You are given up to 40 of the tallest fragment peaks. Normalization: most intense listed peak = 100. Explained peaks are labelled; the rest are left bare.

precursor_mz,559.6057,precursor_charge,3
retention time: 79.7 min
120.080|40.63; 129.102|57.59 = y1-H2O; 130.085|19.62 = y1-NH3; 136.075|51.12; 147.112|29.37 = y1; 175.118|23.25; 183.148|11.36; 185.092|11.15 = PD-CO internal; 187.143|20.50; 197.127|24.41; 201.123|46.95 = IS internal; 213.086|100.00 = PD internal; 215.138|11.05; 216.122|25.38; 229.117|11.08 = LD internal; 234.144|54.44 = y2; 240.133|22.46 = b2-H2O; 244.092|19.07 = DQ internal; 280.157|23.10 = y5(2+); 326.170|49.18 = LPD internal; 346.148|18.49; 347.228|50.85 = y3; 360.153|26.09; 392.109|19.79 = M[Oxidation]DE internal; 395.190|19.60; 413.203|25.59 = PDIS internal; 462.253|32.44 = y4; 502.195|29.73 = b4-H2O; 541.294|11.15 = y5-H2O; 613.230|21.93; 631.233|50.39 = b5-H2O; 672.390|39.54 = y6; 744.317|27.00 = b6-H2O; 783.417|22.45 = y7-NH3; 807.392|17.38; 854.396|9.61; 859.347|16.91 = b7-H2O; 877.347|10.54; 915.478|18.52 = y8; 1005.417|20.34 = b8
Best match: EKM[Oxidation]DELDQLPDISK
Match confidence: near certain, 99%
Close rivals: none
Calculated monoisotopic mass: 1675.7975 Da
Source protein: SH3BP2 (MEDL_64307, A0A8S3V4Z8)
Location: 245-258
Order taken from the database: E1-L6, D7-Q8

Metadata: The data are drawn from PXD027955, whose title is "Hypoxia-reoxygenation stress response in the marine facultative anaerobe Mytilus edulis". Taxonomy: Mytilus edulis. Conditions of this sample: material: digestive gland mitochondria; extract: phosphoprotein enrichment; treatment: hypoxia-reoxygenation (10 min anoxia, 15 min reoxygenation). Enzyme used for proteolysis: trypsin. Spectra were acquired on Q Exactive.